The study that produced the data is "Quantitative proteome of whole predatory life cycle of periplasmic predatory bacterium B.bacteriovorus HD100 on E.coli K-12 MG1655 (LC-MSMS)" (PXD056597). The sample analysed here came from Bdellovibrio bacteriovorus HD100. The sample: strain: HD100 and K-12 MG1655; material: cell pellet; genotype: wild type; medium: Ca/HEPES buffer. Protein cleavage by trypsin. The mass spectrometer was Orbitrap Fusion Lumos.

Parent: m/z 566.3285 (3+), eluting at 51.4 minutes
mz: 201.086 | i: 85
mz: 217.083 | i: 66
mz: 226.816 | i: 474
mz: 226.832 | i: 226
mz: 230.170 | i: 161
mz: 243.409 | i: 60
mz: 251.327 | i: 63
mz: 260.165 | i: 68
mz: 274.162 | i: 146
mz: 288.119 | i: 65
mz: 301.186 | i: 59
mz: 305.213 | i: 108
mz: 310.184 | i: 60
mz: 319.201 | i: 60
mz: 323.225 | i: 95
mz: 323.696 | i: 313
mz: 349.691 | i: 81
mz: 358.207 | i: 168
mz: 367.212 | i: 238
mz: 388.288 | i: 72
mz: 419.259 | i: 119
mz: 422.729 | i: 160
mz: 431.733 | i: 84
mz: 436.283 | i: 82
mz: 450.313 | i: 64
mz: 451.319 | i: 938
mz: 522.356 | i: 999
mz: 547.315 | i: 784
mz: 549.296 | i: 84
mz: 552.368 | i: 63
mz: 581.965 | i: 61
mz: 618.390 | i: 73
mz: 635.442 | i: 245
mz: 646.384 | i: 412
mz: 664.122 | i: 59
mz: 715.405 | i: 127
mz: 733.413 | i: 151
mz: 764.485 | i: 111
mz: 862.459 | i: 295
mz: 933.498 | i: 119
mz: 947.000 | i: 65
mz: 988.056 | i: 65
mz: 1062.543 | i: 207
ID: (tmtpro)-NQVSEAELAK(tmtpro) (0.99)
Modifications: a TMTpro tag on the N-terminus and a TMTpro tag on K10; Molecular formula: C61[13C]14H127N15[15N]4O24; Mass error: -0.9 ppm; Bond coverage: 9 of 9; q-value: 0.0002; Residues whose order the peaks leave open: none
Peak annotations: 522.356 y2; 451.319 y1; 547.315 b2; 646.384 b3; 862.459 b5; 635.442 y3; 1062.543 b7; 733.413 b4; 715.405 b4-H2O; 419.259 b1; 933.498 b6; 764.485 y4; 305.213 cleaved tag; 201.086 internal EA; 618.390 a3; 217.083 internal SE; 288.119 internal SEA